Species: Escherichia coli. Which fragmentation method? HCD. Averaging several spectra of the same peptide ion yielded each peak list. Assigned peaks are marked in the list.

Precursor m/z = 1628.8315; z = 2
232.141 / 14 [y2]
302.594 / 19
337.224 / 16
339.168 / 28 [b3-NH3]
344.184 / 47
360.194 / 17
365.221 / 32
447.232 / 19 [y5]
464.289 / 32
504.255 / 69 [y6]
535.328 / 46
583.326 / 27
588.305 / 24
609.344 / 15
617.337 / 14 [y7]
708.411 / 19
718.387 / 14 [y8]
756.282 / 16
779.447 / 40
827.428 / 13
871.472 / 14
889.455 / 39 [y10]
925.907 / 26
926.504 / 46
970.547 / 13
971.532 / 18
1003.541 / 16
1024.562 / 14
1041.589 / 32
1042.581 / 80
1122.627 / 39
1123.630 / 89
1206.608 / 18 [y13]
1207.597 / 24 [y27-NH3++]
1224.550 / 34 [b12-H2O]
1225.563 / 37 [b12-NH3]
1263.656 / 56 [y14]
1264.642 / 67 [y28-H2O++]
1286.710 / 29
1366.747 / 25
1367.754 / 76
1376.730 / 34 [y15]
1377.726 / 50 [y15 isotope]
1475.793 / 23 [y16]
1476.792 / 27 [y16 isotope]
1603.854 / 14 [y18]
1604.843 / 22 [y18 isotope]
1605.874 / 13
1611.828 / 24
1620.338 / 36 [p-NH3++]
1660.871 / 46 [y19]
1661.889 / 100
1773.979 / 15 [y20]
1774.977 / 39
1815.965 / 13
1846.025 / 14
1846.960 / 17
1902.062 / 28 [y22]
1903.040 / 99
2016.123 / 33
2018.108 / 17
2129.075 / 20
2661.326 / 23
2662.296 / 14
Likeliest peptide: QVQIQGGDDSN(+0.98)VIGAIGGAVLGGFLGNTIGGGTGR (0.70) / QVQIQGGDDSNVIGAIGGAVLGGFLGN(+0.98)TIGGGTGR (0.20)
The fragments leave the site open.